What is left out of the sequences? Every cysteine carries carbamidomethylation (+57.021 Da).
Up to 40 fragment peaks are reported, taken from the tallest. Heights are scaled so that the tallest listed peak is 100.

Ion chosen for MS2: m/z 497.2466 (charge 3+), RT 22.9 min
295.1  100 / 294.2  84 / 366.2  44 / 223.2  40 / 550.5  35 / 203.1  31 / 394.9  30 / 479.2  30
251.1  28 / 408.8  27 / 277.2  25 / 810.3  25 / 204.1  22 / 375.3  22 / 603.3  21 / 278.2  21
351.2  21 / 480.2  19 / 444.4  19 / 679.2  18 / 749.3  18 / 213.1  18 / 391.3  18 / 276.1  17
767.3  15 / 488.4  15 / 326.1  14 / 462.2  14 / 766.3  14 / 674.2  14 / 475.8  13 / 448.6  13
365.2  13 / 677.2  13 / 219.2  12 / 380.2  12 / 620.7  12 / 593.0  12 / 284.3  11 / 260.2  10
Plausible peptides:
1. HIEGAGGGHAPDIMK (0.99)
Explained intensity: 30% | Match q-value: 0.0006 | Species: Bacillus subtilis | Neutral mass: 1488.718 Da | Cleavage: one end was not made by the enzyme | Residues whose order the peaks leave open: A5-G8, P11-D12, I13-K15
What each peak is:
223.2,a(2)+
550.5,b(12)++
251.1,b(2)+
408.8,b(9)++
603.3,y(5)+
444.4,b(10)++
679.2,b(8)+
391.3,y(3)+
674.2,y(6)+
677.2,y(14)++
219.2,b(4)++
380.2,b(3)+
620.7,y(13)++
260.2,y(2)-H2O+

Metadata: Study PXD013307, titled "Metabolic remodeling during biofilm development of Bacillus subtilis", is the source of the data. The sample under study is from Bacillus subtilis subsp. subtilis NCIB 3610 = ATCC 6051 = DSM 10. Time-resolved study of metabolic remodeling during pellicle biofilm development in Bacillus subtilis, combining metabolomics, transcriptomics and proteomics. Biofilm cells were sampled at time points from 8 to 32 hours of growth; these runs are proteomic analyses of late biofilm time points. Digestion: trypsin. MS2 fragmentation method: HCD. MS2 resolution: low (0.5 m/z tolerance).